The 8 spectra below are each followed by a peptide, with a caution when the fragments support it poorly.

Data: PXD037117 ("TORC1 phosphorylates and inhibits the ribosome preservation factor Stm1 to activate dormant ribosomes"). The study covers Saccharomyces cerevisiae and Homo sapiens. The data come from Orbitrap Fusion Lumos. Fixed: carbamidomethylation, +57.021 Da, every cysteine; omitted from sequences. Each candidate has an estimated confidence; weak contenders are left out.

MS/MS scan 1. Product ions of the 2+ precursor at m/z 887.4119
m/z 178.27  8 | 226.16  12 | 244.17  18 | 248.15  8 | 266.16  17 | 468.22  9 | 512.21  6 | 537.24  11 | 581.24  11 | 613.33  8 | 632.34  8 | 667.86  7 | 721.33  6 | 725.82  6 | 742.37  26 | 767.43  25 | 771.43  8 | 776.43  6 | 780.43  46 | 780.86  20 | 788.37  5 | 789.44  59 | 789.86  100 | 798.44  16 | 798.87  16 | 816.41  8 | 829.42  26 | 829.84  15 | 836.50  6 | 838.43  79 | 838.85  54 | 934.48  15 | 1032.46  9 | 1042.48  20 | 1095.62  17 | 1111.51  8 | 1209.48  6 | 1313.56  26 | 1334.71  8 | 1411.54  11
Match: no confident match

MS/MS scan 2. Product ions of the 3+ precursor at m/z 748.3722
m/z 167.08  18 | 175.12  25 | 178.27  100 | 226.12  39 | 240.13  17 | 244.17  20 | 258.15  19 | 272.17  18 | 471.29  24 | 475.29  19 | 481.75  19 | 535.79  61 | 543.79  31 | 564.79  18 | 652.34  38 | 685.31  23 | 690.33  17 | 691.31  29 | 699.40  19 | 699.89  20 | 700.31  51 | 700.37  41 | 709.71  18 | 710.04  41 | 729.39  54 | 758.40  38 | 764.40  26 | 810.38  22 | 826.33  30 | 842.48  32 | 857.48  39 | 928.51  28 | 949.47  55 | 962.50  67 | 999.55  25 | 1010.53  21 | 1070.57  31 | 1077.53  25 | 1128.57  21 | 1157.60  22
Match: unassigned

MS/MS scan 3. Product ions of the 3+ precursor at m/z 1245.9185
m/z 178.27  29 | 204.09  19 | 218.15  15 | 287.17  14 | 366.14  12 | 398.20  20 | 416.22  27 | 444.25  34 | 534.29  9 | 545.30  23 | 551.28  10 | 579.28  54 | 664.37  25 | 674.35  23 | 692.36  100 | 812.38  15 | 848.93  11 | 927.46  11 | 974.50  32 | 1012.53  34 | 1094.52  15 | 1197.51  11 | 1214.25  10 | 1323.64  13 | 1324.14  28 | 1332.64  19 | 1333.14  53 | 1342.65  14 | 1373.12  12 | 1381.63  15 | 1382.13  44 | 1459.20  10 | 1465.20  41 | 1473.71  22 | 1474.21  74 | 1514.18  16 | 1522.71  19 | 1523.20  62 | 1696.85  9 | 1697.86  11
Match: no confident match

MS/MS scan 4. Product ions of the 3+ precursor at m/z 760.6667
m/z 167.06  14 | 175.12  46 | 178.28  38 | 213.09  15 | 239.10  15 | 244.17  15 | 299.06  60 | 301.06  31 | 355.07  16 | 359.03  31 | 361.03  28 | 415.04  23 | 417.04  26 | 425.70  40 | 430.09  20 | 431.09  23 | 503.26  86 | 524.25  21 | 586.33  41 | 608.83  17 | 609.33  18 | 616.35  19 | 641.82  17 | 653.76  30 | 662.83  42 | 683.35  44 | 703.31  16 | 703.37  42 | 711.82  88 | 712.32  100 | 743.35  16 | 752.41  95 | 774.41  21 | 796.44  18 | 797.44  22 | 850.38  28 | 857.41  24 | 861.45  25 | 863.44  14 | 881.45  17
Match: no reliable match

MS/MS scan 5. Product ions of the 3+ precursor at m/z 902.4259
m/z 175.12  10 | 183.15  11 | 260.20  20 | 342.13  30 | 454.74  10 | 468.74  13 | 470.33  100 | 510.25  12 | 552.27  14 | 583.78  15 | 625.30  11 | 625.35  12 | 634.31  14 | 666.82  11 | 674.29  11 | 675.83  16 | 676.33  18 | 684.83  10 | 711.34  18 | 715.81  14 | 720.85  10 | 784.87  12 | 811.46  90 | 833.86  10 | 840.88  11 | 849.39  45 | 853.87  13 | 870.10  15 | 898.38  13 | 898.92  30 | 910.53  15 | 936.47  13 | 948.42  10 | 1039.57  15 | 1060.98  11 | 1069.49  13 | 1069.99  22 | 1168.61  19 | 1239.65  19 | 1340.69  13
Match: RKVS[+79.9663]GDSSHTETTAEEVPEDPLLK [leaning, 75%] / RKVSGDS[+79.9663]SHTETTAEEVPEDPLLK [doubtful, 10%] / RKVSGDSS[+79.9663]HTETTAEEVPEDPLLK [doubtful, 10%]
Annotated peaks for the leading candidate:
m/z 175.12  10 = none | 183.15  11 = none | 260.20  20 = y2 | 342.13  30 = internal PED | 454.74  10 = none | 468.74  13 = b9-H3PO4++ | 470.33  100 = y4 | 510.25  12 = none | 552.27  14 = internal PEDPL | 583.78  15 = b11-H3PO4++ | 625.30  11 = none | 625.35  12 = b6-H3PO4 | 634.31  14 = b12-H3PO4++ | 666.82  11 = none | 674.29  11 = b12-H2O++ | 675.83  16 = none | 676.33  18 = none | 684.83  10 = b13-H3PO4++ | 711.34  18 = none | 715.81  14 = none | 720.85  10 = none | 784.87  12 = b15-H3PO4++ | 811.46  90 = y7 | 833.86  10 = b15++ | 840.88  11 = none | 849.39  45 = b16-H3PO4++ | 853.87  13 = none | 870.10  15 = none | 898.38  13 = b16++ | 898.92  30 = b17-H3PO4++ | 910.53  15 = y8 | 936.47  13 = b9-H3PO4 | 948.42  10 = none | 1039.57  15 = y9 | 1060.98  11 = none | 1069.49  13 = b20-H3PO4++ | 1069.99  22 = b20-H3PO4++ 13C | 1168.61  19 = y10 | 1239.65  19 = y11 | 1340.69  13 = y12

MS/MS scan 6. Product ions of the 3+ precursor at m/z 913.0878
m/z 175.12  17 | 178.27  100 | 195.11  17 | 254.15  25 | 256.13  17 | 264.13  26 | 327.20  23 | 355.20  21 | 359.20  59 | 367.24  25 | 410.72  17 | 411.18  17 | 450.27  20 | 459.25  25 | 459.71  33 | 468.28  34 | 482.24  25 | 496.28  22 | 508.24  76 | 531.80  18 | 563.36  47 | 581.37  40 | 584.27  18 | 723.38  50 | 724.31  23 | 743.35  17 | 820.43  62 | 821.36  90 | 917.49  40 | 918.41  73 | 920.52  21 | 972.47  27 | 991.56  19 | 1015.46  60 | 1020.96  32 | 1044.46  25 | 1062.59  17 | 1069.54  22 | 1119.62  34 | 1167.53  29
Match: TPGVLLPGAGGAAGFGMTS[+79.9663]PPPPTS[+79.9663]PSR [leaning, 65%] / TPGVLLPGAGGAAGFGMT[+79.9663]SPPPPTS[+79.9663]PSR [doubtful, 25%]
Annotated peaks for the leading candidate:
m/z 175.12  17 = y1 | 178.27  100 = none | 195.11  17 = internal PP | 254.15  25 = internal PGV | 256.13  17 = b3 | 264.13  26 = none | 327.20  23 = a4 | 355.20  21 = b4 | 359.20  59 = y3 | 367.24  25 = internal PGVL | 410.72  17 = y8-H3PO4++ | 411.18  17 = y7++ | 450.27  20 = b5-H2O | 459.25  25 = y9-H3PO4++ | 459.71  33 = y8++ | 468.28  34 = b5 | 482.24  25 = none | 496.28  22 = none | 508.24  76 = y9++ | 531.80  18 = none | 563.36  47 = b6-H2O | 581.37  40 = b6 | 584.27  18 = none | 723.38  50 = y7-H3PO4 | 724.31  23 = y6 | 743.35  17 = none | 820.43  62 = y8-H3PO4 | 821.36  90 = y7 | 917.49  40 = y9-H3PO4 | 918.41  73 = y8 | 920.52  21 = b11 | 972.47  27 = none | 991.56  19 = b12 | 1015.46  60 = y9 | 1020.96  32 = none | 1044.46  25 = none | 1062.59  17 = b13 | 1069.54  22 = none | 1119.62  34 = b14 | 1167.53  29 = none

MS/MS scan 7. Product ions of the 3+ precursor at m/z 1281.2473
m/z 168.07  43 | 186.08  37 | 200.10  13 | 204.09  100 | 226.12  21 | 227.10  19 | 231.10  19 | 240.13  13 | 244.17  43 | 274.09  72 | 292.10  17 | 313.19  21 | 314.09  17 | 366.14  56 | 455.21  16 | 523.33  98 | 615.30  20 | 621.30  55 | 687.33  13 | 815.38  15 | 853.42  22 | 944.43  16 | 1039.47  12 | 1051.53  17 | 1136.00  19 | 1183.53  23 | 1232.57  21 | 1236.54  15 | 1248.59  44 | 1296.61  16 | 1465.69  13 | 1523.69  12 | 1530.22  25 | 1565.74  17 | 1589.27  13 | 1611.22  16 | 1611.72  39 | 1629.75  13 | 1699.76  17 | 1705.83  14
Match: no reliable match

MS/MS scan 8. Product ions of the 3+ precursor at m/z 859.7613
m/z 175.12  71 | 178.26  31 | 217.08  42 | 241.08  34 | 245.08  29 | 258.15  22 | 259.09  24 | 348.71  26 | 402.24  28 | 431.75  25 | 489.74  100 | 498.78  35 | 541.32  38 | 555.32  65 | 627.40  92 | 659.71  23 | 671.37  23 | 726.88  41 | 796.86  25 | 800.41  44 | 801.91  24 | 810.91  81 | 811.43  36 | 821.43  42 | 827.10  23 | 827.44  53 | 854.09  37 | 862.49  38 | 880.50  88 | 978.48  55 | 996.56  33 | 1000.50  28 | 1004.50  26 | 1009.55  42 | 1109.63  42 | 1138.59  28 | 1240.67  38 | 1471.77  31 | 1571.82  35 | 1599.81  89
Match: no reliable match